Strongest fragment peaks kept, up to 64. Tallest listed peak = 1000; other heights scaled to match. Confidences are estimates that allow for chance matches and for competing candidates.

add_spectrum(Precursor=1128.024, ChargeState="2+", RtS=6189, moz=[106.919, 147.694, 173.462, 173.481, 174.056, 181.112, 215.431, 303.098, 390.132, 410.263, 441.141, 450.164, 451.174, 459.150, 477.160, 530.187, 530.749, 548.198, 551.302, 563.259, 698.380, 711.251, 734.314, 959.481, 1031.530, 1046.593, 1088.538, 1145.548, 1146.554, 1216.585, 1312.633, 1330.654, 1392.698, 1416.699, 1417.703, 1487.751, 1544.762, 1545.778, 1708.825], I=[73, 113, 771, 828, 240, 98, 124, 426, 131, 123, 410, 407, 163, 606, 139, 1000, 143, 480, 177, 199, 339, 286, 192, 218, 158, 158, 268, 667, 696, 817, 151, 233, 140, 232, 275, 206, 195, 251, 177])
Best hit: (+42.01)-MESSAYGASLAGGAFDFGSFIK
P(correct): 0.99
Mods: acetylation on the N-terminus | Chemical formula: C102H147N23O33S | Backbone bonds with an ion: 13 of 21 | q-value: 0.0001 | Source protein: Synaptogyrin (ROHU_028886, A0A498M0K0) | Location: 1-22 | Taxon: Labeo rohita | Observed mass: 2254.033 Da
Annotation:
- 530.187: b5-H2O
- 1216.585: y12
- 1146.554: y11 isotope
- 1145.548: y11
- 459.150: b4-H2O
- 548.198: b5
- 303.098: b2
- 698.380: y6
- 711.251: b6
- 1417.703: y14 isotope
- 1088.538: y10
- 1545.778: y16 isotope
- 174.056: b1
- 1416.699: y14
- 1487.751: y15
- 1544.762: y16
- 1031.530: y9
- 1312.633: y13-NH3
- 477.160: b4
- 390.132: b3

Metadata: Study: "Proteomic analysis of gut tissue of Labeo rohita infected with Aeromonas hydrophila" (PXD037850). Sample origin: Labeo rohita. Conditions of this sample: material: intestine tissue; treatment: vehicle (PBS injection); time: 48 hours post infection. Proteins were proteolysed with trypsin. Note that the data were acquired on Orbitrap Fusion with HCD fragmentation.